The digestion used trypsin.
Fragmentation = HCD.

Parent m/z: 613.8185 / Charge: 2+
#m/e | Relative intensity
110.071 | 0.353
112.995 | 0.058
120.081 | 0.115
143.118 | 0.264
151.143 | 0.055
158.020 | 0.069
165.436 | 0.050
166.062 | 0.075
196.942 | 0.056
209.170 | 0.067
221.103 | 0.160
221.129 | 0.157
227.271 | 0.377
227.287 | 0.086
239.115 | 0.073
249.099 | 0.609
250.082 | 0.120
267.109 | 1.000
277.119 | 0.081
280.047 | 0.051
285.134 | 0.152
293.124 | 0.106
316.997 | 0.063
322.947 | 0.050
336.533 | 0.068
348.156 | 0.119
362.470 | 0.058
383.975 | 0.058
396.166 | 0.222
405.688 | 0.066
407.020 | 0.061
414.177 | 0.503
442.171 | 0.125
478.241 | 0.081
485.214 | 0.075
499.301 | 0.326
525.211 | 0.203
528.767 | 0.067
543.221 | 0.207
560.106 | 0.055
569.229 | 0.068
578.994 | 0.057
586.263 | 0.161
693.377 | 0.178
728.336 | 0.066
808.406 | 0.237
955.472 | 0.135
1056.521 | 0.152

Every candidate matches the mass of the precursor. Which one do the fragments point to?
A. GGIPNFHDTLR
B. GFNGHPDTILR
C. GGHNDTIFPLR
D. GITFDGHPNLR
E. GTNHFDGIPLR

D (GITFDGHPNLR).

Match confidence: almost certain
Assigned peaks:
110.07  Imm-H
120.08  Imm-F
143.12  a2
478.24  y8++
499.30  y4
528.77  y9++
693.38  y6
728.34  b7
808.41  y7
955.47  y8
1056.52  y9